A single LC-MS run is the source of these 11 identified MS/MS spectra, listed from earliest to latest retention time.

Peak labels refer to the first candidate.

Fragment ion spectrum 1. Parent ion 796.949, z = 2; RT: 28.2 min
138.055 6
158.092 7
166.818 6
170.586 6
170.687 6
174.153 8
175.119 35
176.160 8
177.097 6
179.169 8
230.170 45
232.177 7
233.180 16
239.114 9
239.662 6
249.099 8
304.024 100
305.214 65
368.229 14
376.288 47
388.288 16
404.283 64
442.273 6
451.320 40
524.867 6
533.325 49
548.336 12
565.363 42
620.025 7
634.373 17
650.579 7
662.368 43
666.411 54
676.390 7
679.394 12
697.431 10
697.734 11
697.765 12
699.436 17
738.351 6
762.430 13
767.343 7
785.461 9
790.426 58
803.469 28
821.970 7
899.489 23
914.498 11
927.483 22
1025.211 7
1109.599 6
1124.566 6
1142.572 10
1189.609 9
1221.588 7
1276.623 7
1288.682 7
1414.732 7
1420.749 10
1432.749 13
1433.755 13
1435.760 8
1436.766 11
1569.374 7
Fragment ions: y1 +K[+304.2071] (451.32); y2 +N (565.36); y3 +T (666.41); y4 +H (803.47); y7 +EEQ (1189.61); b1 +[+304.2071]-V (404.28); b2 +E (533.33); b3 +E (662.37); b4 +Q (790.43); b5 +H (927.48); b7 +TN (1142.57); y2-NH3 (548.34); y4-H2O (785.46); y5-NH3 (914.50); b7-H2O (1124.57); a1 (376.29); a3 (634.37); a4 (762.43); a5 (899.49); HT internal (239.11); cleaved tag (305.21)
Leading candidate: [+304.2071]-VEEQHTNK[+304.2071]
Certainty: 99%
Next best: none
Mods: a TMTpro tag on the N-terminus and a TMTpro tag on K8 | Explained intensity: 54% | Bond coverage: 7 of 7

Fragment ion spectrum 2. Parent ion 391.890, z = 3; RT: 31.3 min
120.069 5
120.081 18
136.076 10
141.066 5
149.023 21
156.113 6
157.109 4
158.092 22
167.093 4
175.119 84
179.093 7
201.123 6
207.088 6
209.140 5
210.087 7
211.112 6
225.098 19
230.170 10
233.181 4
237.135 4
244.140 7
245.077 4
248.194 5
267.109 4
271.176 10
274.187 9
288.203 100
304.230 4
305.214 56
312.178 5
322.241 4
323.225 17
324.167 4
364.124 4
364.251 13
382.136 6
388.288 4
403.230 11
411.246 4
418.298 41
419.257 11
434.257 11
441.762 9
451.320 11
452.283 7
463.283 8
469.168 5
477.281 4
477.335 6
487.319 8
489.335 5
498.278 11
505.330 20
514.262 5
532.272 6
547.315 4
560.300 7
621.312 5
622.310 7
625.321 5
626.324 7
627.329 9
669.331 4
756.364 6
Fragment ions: y1 +R (175.12); y2 +I (288.20); y3 +D (403.23); y4 +E (532.27); y5 +H (669.33); y6 +S (756.36); b1 +[+304.2071]-L (418.30); b2 +S (505.33); y1-H2O (157.11); y1-NH3 (158.09); y2-NH3 (271.18); y4-H2O (514.26); b2-H2O (487.32); a2 (477.34); SH-H2O internal (207.09); SH internal (225.10); ED internal (245.08); HE internal (267.11); HED-H2O internal (364.12); HED internal (382.14); SHED internal (469.17); cleaved tag (305.21)
Leading candidate: [+304.2071]-LSHEDIR
Certainty: 95%
Next best: none
Mods: a TMTpro tag on the N-terminus | Explained intensity: 58% | Bond coverage: 6 of 6

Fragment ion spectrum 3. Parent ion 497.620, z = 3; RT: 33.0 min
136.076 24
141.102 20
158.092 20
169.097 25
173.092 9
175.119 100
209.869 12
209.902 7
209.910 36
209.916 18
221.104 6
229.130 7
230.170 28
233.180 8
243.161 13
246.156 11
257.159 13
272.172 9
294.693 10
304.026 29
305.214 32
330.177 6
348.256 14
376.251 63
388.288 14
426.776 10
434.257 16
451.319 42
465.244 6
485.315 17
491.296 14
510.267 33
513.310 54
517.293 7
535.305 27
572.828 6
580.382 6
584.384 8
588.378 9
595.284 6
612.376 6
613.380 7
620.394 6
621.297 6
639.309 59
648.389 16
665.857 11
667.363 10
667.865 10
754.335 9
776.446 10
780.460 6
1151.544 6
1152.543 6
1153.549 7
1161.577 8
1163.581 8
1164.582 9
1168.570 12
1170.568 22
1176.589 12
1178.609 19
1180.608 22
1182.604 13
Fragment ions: y1 +R (175.12); y2 +A (246.16); y4 +YT (510.27); y5 +E (639.31); y6 +D (754.34); b2^2 +[+304.2071]-K[+304.2071]D (426.78); b3^2 +E (491.30); b4^2 +Y (572.83); y1-NH3 (158.09); y2-NH3 (229.13); y3-NH3 (330.18); y5-H2O (621.30); imm. Y (136.08); cleaved tag (305.21)
Leading candidate: [+304.2071]-K[+304.2071]DEYTAR
Certainty: 99%
Next best: none
Mods: a TMTpro tag on the N-terminus and a TMTpro tag on K1 | Explained intensity: 31% | Bond coverage: 6 of 6

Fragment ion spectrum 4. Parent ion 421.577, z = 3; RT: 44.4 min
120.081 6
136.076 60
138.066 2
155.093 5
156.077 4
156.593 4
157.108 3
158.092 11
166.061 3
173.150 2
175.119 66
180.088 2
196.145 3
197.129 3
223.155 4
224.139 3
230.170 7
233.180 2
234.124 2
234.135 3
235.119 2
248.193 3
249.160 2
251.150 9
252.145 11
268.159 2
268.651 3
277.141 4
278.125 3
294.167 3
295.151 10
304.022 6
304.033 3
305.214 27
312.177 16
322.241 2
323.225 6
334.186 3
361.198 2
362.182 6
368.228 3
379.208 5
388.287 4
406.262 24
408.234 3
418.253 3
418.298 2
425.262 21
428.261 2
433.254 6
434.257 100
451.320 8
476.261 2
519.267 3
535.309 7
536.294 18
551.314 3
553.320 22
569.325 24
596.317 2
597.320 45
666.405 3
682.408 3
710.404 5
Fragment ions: y1 +R (175.12); y2 +H (312.18); y2^2 (156.59); y3 +L (425.26); y4 +Q (553.32); y5 +I (666.41); b1 +[+304.2071]-E (434.26); b2 +Y (597.32); b3 +I (710.40); y1-H2O (157.11); y1-NH3 (158.09); y2-H2O (294.17); y2-NH3 (295.15); y3-NH3 (408.23); y4-H2O (535.31); y4-NH3 (536.29); y4-NH3^2 (268.65); a1 (406.26); a2 (569.33); a3 (682.41); LH-CO internal (223.16); LH internal (251.15); QLH internal (379.21); imm. Y (136.08); cleaved tag (305.21)
Leading candidate: [+304.2071]-EYIQLHR
Certainty: 99%
Next best: none
Mods: a TMTpro tag on the N-terminus | Explained intensity: 78% | Bond coverage: 6 of 6

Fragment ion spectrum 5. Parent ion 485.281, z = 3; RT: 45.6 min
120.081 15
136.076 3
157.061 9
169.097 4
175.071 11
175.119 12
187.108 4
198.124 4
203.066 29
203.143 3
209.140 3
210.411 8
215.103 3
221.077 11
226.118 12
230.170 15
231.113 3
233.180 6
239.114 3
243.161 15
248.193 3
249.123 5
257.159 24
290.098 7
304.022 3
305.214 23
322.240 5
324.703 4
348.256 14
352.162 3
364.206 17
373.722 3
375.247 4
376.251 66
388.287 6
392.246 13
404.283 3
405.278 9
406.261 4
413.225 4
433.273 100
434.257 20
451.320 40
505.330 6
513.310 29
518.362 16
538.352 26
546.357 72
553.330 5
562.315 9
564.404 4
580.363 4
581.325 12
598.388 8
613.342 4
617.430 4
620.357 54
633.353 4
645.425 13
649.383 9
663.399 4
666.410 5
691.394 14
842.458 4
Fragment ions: y1 +K[+304.2071] (451.32); y2 +F (598.39); y4 +DE (842.46); b1 +[+304.2071]-A (376.25); b2 +H (513.31); b2^2 (257.16); b4^2 +VD (364.21); a1 (348.26); HVD internal (352.16); imm. F (120.08); cleaved tag (305.21)
Leading candidate: [+304.2071]-AHVDEFK[+304.2071]
Certainty: 99%
Next best: none
Mods: a TMTpro tag on the N-terminus and a TMTpro tag on K7 | Explained intensity: 28% | Bond coverage: 6 of 6

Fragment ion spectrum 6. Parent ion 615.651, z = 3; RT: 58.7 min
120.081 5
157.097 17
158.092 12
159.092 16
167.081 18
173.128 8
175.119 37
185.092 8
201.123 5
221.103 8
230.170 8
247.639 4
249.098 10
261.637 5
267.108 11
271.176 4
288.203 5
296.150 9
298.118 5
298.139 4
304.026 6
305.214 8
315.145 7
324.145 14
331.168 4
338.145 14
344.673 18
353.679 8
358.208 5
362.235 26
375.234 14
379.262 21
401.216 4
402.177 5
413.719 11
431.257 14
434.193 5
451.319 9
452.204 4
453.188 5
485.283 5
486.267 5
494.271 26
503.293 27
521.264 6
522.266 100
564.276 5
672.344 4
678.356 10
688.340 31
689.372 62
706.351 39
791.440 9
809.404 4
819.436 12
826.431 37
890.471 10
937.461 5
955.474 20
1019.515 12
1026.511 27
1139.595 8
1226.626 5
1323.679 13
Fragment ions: y1 +R (175.12); y2 +I (288.20); y3 +S (375.23); y4 +Q (503.29); y5 +W (689.37); y6 +H (826.43); y6^2 (413.72); y7 +E (955.47); y8 +A (1026.51); y9 +L (1139.60); y10 +S (1226.63); y11 +P (1323.68); b1 +[+304.2071]-G (362.24); b2 +C[+57.0215] (522.27); b4 +PS (706.35); b5 +L (819.44); b6 +A (890.47); b7 +E (1019.52); y1-NH3 (158.09); y2-NH3 (271.18); y3-NH3 (358.21); y4-H2O (485.28); y4-NH3 (486.27); y5-NH3 (672.34); y6-NH3 (809.40); y7-H2O (937.46); b4-H2O (688.34); a2 (494.27); a4 (678.36); a5 (791.44); PS-CO internal (157.10); PS-H2O internal (167.08); SL-CO internal (173.13); PS internal (185.09); SL internal (201.12); EH-H2O internal (249.10); EH internal (267.11); HW-CO internal (296.15); WQ internal (315.15); HW internal (324.15); AEH internal (338.15); WQS internal (402.18); HWQ internal (452.20); EHW internal (453.19); imm. W (159.09); cleaved tag (305.21)
Leading candidate: [+304.2071]-GC[+57.0215]PSLAEHWQSIR
Certainty: 99%
Next best: none
Mods: a TMTpro tag on the N-terminus and carbamidomethylation on C2 | Explained intensity: 84% | Bond coverage: 12 of 12

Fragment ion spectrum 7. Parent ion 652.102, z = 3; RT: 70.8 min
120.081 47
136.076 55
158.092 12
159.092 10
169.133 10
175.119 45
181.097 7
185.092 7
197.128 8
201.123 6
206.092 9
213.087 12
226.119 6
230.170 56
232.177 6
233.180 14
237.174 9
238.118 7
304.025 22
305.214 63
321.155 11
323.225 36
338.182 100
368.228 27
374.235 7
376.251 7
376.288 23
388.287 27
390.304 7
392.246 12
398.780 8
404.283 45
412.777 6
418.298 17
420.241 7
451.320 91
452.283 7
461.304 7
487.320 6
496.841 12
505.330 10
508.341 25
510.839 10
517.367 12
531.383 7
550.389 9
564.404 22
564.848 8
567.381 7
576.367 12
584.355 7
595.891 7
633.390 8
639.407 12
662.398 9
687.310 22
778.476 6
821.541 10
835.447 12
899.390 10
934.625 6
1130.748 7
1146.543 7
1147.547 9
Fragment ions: y1 +K[+304.2071] (451.32); y2 +I (564.40); y5 +GSI (821.54); y6 +L (934.63); y8 +PV (1130.75); b1 +[+304.2071]-S (392.25); b2^2 +K[+304.2071] (412.78); b3^2 +P (461.30); b4^2 +V (510.84); b5^2 +L (567.38); b6^2 +G (595.89); b7^2 +S (639.41); y7-H2O^2 (508.34); cleaved tag (305.21)
Leading candidate: [+304.2071]-SK[+304.2071]PVLGSIIK[+304.2071]
Certainty: 99%
Next best: none
Mods: a TMTpro tag on the N-terminus, a TMTpro tag on K2 and a TMTpro tag on K10 | Explained intensity: 25% | Bond coverage: 9 of 9

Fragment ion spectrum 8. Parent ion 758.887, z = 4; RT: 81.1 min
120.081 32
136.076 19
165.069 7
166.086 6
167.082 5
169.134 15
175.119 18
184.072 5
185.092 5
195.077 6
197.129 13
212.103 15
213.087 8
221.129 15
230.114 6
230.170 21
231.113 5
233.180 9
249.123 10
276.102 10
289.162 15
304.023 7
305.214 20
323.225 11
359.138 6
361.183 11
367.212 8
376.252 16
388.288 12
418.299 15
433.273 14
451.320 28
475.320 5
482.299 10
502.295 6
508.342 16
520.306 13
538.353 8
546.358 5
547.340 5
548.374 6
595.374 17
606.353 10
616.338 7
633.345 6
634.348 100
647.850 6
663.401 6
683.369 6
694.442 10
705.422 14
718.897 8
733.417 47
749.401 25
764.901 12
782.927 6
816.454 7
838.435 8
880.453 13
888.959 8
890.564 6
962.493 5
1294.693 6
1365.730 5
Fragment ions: y1 +R (175.12); y2 +N (289.16); y5^2 +K[+304.2071]LE (482.30); y8 +SED (1294.69); y8^2 (647.85); y9 +A (1365.73); y9^2 (683.37); y10^2 +Y (764.90); y11^2 +F (838.44); y12^2 +T (888.96); y13^2 +F (962.49); b1 +[+304.2071]-A (376.25); b2 +G (433.27); b3 +S (520.31); b4 +N (634.35); b5 +V (733.42); b6 +M[+15.9949] (880.45); b3-H2O (502.30); b4-H2O (616.34); b6-CH4SO (816.45); a4 (606.35); a5 (705.42); QT-H2O internal (212.10); TF-CO internal (221.13); QT internal (230.11); TF-H2O internal (231.11); TF internal (249.12); M[+15.9949]Q internal (276.10); imm. F (120.08); imm. Y (136.08); cleaved tag (305.21)
Leading candidate: [+304.2071]-AGSNVM[+15.9949]QTFTFYASEDK[+304.2071]LENR
Certainty: 99%
Next best: none
Mods: a TMTpro tag on the N-terminus, oxidation on M6 and a TMTpro tag on K17 | Explained intensity: 59% | Bond coverage: 15 of 20

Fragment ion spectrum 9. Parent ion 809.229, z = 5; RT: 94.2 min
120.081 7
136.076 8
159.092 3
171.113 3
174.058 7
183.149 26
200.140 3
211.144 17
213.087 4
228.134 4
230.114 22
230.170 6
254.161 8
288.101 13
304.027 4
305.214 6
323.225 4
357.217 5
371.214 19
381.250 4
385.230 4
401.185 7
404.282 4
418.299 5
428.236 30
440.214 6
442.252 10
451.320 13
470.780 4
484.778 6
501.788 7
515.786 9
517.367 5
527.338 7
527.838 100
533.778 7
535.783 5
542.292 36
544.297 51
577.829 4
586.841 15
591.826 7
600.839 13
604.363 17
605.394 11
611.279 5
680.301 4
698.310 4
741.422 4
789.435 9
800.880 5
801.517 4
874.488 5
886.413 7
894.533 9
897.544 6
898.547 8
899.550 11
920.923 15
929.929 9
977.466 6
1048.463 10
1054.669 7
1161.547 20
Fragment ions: y1 +K[+304.2071] (451.32); y3 +PG (605.39); y5 +PV (801.52); y7 +PR (1054.67); y7^2 (527.84); y12^2 (789.44); y14^2 +GL (874.49); b1 +[+42.0106]-M (174.06); b2 +N (288.10); b3 +L (401.19); b9 (1048.46); b10 +I (1161.55); b14^2 (800.88); b16^2 +GN (886.41); b17^2 +S (929.93); b17-H2O^2 (920.92); b18-H2O^2 (977.47); GLG internal (228.13); PIIG internal (381.25); PLND internal (440.21); PLNDGN internal (611.28); imm. Y (136.08); cleaved tag (305.21)
Leading candidate: [+42.0106]-MNLSTANHHIPLNDGNSIPIIGLGTYSDPRPVPGK[+304.2071]
Certainty: 90%
Next best: none
Mods: acetylation on the N-terminus and a TMTpro tag on K35 | Explained intensity: 40% | Bond coverage: 14 of 34

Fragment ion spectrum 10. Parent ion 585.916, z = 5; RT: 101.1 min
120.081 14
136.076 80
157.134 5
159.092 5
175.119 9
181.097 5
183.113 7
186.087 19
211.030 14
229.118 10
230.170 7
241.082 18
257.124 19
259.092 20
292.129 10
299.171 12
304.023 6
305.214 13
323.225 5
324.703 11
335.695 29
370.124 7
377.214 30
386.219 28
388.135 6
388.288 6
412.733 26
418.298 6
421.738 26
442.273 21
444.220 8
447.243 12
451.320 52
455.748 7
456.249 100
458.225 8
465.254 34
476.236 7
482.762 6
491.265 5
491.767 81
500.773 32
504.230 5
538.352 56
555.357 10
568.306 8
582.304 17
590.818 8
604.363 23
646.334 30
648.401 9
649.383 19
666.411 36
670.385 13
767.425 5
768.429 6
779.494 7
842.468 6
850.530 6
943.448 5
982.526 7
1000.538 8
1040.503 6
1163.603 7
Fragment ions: y1 +K[+304.2071] (451.32); y2 +S (538.35); y3 +Q (666.41); y4 +I (779.49); y5 +A (850.53); b1 +[+304.2071]-H (442.27); b2 +I (555.36); b3 +D (670.39); b3^2 (335.70); b4^2 +T (386.22); b5 +A (842.47); b5^2 (421.74); b6^2 +S (465.25); b7 +A (1000.54); b7^2 (500.77); b8 +Y (1163.60); b8^2 (582.30); b9^2 +Q (646.33); y3-H2O (648.40); y3-NH3 (649.38); y3-H2O^2 (324.70); b4-H2O^2 (377.21); b5-H2O^2 (412.73); b6-H2O^2 (456.25); b7-H2O (982.53); b7-H2O^2 (491.77); GQ internal (186.09); ID internal (229.12); EE-H2O internal (241.08); GQA internal (257.12); EE internal (259.09); YQ internal (292.13); IGQ internal (299.17); EEE-H2O internal (370.12); EEE internal (388.14); imm. Y (136.08); cleaved tag (305.21)
Leading candidate: [+304.2071]-HIDTASAYQVEEEIGQAIQSK[+304.2071]
Certainty: 99%
Next best: none
Mods: a TMTpro tag on the N-terminus and a TMTpro tag on K21 | Explained intensity: 82% | Bond coverage: 14 of 20

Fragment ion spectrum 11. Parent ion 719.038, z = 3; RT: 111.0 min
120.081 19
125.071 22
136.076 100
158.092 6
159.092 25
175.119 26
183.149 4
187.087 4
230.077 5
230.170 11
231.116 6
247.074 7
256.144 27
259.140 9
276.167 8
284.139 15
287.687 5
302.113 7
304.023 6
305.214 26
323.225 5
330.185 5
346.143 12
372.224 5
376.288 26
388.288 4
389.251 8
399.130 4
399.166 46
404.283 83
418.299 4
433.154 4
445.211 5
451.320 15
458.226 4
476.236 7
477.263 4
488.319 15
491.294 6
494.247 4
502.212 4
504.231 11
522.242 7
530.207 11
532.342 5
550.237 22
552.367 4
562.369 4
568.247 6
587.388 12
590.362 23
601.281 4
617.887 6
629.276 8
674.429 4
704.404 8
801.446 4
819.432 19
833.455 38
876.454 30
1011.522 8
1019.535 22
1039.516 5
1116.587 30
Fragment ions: y1 +R (175.12); y2 +T (276.17); y3 +I (389.25); y4 +V (488.32); y5 +V (587.39); y7 +DM (833.46); y8 +W (1019.54); y9 +P (1116.59); b1 +[+304.2071]-V (404.28); b2 +W (590.36); b3 +N (704.40); b4 +D (819.43); b5 +G (876.45); b6 +Y (1039.52); y1-NH3 (158.09); y2-NH3 (259.14); y3-NH3 (372.22); a1 (376.29); a2 (562.37); a6 (1011.52); ND internal (230.08); MV internal (231.12); DM internal (247.07); PW-CO internal (256.14); PW internal (284.14); WD internal (302.11); MVV internal (330.19); DMV internal (346.14); PWD internal (399.17); WDM internal (433.15); DMVV internal (445.21); PWDM internal (530.21); PWDMV internal (629.28); imm. Y (136.08); imm. W (159.09); cleaved tag (305.21)
Leading candidate: [+304.2071]-VWNDGYPWDMVVITR
Certainty: 99%
Next best: none
Mods: a TMTpro tag on the N-terminus | Explained intensity: 77% | Bond coverage: 13 of 14

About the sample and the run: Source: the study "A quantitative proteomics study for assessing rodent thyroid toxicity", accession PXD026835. Sample species: Rattus norvegicus. Conditions of this sample: strain: Wistar (RjHan:WI), male; material: liver; fraction: 2. Cleaved with trypsin. Measured on Q Exactive HF (HCD).